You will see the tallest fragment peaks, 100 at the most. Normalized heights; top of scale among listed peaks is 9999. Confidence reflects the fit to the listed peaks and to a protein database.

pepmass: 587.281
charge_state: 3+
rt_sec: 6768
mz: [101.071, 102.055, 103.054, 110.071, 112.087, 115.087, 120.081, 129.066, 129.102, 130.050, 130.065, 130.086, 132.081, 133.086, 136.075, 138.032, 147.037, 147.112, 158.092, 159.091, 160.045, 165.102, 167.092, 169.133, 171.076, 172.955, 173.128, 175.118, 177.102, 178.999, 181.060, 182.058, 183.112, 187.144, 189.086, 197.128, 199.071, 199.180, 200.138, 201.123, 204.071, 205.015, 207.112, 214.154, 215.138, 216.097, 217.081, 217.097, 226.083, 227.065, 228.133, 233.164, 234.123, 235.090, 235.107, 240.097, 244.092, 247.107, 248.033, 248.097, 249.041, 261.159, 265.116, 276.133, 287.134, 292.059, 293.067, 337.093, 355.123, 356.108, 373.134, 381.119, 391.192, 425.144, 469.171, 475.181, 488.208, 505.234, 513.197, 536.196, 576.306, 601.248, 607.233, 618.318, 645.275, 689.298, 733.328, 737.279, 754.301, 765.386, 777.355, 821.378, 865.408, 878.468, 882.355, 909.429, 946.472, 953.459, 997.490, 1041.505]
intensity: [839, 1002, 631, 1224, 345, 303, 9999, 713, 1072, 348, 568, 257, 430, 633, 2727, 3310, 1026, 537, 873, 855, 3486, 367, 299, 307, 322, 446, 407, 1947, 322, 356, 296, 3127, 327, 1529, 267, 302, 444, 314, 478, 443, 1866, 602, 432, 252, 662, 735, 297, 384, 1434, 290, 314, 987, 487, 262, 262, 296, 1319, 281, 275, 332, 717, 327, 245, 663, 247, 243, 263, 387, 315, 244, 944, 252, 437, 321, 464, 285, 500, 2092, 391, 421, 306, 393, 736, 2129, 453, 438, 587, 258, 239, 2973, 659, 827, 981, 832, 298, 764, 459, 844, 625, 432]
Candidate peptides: {"NEEYAFQIFINSER": "firm"}
Elemental formula: C79H114N20O26 | Monoisotopic mass: 1758.8213 Da | Matched intensity: 43% | Bond coverage: 11 of 13 | Precursor neutral mass: 1758.821 Da
Annotation: 101.07 is Q immonium, 102.06 is E immonium, 112.09 is R-NH3 immonium, 120.08 is F immonium, 136.08 is Y immonium, 158.09 is y1-NH3, 175.12 is y1, 216.10 is a2, 226.08 is b2-H2O, 227.07 is b2-NH3, 244.09 is b2, 287.13 is y2-NH3, 355.12 is b3-H2O, 356.11 is b3-NH3, 373.13 is b3, 391.19 is y3, 488.21 is y4-NH3, 505.23 is y4, 536.20 is b4, 607.23 is b5, 618.32 is y5, 737.28 is b6-NH3, 754.30 is b6, 765.39 is y6, 878.47 is y7, 882.36 is b7

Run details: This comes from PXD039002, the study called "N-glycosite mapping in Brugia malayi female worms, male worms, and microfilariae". This sample is of Brugia malayi origin. The protein sample was treated with trypsin for digestion. Acquisition: HCD on Q Exactive.